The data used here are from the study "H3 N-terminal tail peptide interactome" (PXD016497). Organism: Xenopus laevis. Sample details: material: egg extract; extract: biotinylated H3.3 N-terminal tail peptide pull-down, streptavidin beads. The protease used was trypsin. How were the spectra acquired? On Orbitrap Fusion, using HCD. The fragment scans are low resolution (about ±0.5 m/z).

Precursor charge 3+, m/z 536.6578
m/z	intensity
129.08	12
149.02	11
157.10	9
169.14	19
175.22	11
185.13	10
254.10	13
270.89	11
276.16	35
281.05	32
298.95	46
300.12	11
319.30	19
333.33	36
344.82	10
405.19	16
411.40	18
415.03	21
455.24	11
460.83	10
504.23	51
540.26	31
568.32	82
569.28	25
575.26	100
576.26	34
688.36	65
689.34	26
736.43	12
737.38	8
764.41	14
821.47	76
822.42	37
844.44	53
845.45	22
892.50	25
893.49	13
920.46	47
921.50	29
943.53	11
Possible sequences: {"ARLGGIPVGVIAVETR": 0.99}
Modified residues: none | Chemical formula: C71H126N22O20 | Theoretical neutral mass: 1606.9519 Da | Precursor error: -0.2 ppm | Bonds covered: 11 of 15 | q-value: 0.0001 | From protein: acetyl-CoA carboxylase (LOC108715603, A0A1L8HZX3) | Location: 2055-2070 | Species: Xenopus laevis | Measured neutral mass: 1606.952 Da
Peak annotations:
  157.10 y1-H2O
  175.22 y1
  276.16 y2
  333.33 b7²⁺
  344.82 y6²⁺
  405.19 y3
  411.40 b9²⁺
  455.24 b5
  460.83 b10²⁺
  504.23 y4
  568.32 b6
  569.28 b6 M+1
  575.26 y5
  576.26 y5 M+1
  688.36 y6
  689.34 y6 M+1
  764.41 b8
  821.47 b9
  822.42 b9 M+1
  844.44 y8
  845.45 y8 M+1
  920.46 b10
  921.50 b10 M+1
  943.53 y9